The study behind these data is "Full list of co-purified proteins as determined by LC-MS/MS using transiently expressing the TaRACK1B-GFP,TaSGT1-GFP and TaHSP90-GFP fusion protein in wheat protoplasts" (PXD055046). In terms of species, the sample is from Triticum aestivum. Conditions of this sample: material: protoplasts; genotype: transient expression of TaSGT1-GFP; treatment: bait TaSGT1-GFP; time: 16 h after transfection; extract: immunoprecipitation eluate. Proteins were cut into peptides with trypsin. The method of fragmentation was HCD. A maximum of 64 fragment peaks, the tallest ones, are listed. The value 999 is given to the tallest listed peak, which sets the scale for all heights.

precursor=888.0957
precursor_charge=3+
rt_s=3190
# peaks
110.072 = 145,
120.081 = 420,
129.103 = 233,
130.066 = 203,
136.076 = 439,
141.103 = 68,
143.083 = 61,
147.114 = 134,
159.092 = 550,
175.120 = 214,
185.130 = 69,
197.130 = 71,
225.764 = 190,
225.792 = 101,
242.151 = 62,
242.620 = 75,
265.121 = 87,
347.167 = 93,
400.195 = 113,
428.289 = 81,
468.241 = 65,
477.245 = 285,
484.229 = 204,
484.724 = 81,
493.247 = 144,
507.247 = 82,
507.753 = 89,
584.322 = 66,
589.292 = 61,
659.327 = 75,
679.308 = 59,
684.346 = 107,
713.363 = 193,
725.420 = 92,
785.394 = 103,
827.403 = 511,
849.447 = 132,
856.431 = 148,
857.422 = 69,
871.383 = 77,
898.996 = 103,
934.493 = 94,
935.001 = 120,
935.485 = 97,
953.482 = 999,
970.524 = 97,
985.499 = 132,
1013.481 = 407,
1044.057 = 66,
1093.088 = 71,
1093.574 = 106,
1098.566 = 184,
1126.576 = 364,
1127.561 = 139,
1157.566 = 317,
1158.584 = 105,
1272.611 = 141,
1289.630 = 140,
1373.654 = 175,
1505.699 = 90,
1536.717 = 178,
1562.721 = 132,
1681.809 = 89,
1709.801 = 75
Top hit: RGADALENWLYTN(+0.98)GFPATSIHGDR (0.99)
Chemical formula: C117H172N34O38 | Calculated mass: 2661.2572 Da | Share of listed intensity explained: 69% | Backbone bonds with an ion: 17 of 23
Peak identities: immonium H at 110.07, immonium F at 120.08, immonium Y at 136.08, immonium W at 159.09, y1 at 175.12, AL internal at 185.13, y4(2+) at 242.62, YT internal at 265.12, y3 at 347.17, b4 at 400.20, y9-18(2+) at 468.24, y9(2+) at 477.25, y4 at 484.23, b9(2+) at 507.25, b9(2+) M+1 at 507.75, b6 at 584.32, y6 at 684.35, b7 at 713.36, y7 at 785.39, b8 at 827.40, y8 at 856.43, y9-18 at 935.49, y9 at 953.48, b9 at 1013.48, b10 at 1126.58, y11 at 1157.57, y12 at 1272.61, b11 at 1289.63, y13 at 1373.65, b13 at 1505.70, y14 at 1536.72, b14 at 1562.72, a15 at 1681.81, b15 at 1709.80